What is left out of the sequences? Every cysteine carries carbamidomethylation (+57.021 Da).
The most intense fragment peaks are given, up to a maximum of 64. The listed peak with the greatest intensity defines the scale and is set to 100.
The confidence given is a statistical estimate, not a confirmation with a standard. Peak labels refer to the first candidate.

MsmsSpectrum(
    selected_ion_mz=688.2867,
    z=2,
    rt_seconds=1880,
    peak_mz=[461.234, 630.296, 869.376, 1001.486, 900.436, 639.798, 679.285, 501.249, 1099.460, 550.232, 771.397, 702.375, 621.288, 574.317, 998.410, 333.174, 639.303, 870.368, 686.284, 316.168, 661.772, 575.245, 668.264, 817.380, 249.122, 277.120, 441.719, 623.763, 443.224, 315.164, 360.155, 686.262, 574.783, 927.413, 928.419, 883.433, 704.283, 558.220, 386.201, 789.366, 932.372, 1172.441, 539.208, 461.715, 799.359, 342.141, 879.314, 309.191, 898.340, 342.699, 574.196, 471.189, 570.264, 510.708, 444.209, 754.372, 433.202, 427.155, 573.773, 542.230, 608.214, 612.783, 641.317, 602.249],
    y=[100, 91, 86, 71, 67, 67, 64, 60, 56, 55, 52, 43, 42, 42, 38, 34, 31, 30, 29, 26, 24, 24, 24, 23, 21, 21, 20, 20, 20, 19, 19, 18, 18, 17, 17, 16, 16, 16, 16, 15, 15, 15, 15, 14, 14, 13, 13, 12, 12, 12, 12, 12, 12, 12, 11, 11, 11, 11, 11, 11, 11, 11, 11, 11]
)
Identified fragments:
y3+: 333.174
y4+: 461.234
y5+: 574.317
y6+: 702.375
y7+: 869.376
y8+: 998.410
y9+: 1099.460
y9++: 550.232
y10++: 623.763
b2+: 277.120
b9+: 1172.441
y3-H2O+: 315.164
y4-H2O+: 443.224
y4-NH3+: 444.209
y7-H3PO4+: 771.397
y7-H3PO4++: 386.201
y8-H3PO4+: 900.436
y9-H3PO4+: 1001.486
y9-H3PO4++: 501.249
y10-H3PO4++: 574.783
b3-H2O+: 360.155
b6-H3PO4+: 704.283
b7-H3PO4+: 817.380
a2+: 249.122
prec-H3PO4++: 639.303
prec-H2O++: 679.285
Leading candidate: EFTES[Phospho]QLQEGK
Confidence: 0.99
Other contenders: none
PTMs: phosphorylation on S5; Formula: C55H87N14O25P; Calculated mass: 1374.5704 Da; Precursor mass error: -8.4 ppm; Explained intensity: 58%; Backbone bonds with an ion: 9 of 10; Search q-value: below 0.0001; From protein: Transgelin (TAGLN, Q01995); Species: Homo sapiens; Measured neutral mass: 1374.559 Da; Residues whose order the peaks leave open: G10-K11

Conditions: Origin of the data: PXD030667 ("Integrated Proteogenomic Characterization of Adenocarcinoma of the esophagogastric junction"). The origin of the sample is Homo sapiens. Proteolytic enzyme: trypsin. Recorded on autoflex.